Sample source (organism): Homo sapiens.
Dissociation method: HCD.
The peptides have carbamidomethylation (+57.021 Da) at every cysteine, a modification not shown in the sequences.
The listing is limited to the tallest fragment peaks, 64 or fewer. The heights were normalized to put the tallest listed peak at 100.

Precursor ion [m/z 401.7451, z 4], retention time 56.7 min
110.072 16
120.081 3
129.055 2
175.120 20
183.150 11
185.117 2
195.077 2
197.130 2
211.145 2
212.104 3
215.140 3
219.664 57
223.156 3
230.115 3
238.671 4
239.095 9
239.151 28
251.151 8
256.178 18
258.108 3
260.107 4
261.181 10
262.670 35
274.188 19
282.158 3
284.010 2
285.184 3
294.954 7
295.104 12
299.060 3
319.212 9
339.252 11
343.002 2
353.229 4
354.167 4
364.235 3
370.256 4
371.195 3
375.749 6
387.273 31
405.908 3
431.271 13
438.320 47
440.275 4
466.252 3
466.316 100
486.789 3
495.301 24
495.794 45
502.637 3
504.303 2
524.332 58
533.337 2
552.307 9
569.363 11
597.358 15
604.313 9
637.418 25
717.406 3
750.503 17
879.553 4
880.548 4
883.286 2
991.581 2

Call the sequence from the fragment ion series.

The precursor sits at m/z 401.7451 with charge 4+, so the neutral mass is 1602.951 Da.

y series, C-terminal residue first, counted from water plus a proton (19.018):
y1 175.120: +156.102 = R
y2 274.188: +99.068 = V
y3 387.273: +113.085 = L/I
y4 524.332: +137.059 = H
y5 637.418: +113.086 = L/I
y6 750.503: +113.085 = L/I
y7 879.553: +129.050 = E
Interval from the last y ion to the full peptide (MH+): 724.41 = a stretch that the mass alone does not identify

b series (read from the N-terminus; start 1.007, a proton):
b2 256.178: +255.171 = perhaps R + V (order unknown)
b3 353.229: +97.051 = P
b4 466.316: +113.087 = L/I
b5 597.358: +131.042 = M

From b 597.358, y 879.553 and the neutral mass: 128.05 = Q

Reading, N- to C-terminus: [255.171]PLMQELLHLVR (unresolved stretches are given as masses). Any L could be I.

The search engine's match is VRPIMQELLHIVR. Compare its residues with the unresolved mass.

Gap 255.171 -> VR (255.170)
Total: 1602.939 Da calculated, 1602.951 Da from the precursor.

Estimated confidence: 99%
Fragment assignments:
mz,ion
110.072,immonium H
120.081,b(2)-NH3++
175.120,y(1)
183.150,internal PI-CO
211.145,internal PI
223.156,internal LH-CO
230.115,internal QE-CO
239.151,b(2)-NH3
251.151,internal LH
256.178,b(2)
258.108,internal QE
260.107,internal MQ
262.670,y(4)++
274.188,y(2)
319.212,y(5)++
353.229,b(3)
364.235,internal LLH
371.195,internal QEL
375.749,y(6)++
387.273,y(3)
431.271,y(7)-H2O++
438.320,a(4)
440.275,y(7)++
466.316,b(4)
495.301,y(8)-H2O++
495.794,y(8)-NH3++
504.303,y(8)++
524.332,y(4)
569.363,a(5)
597.358,b(5)
637.418,y(5)
750.503,y(6)
879.553,y(7)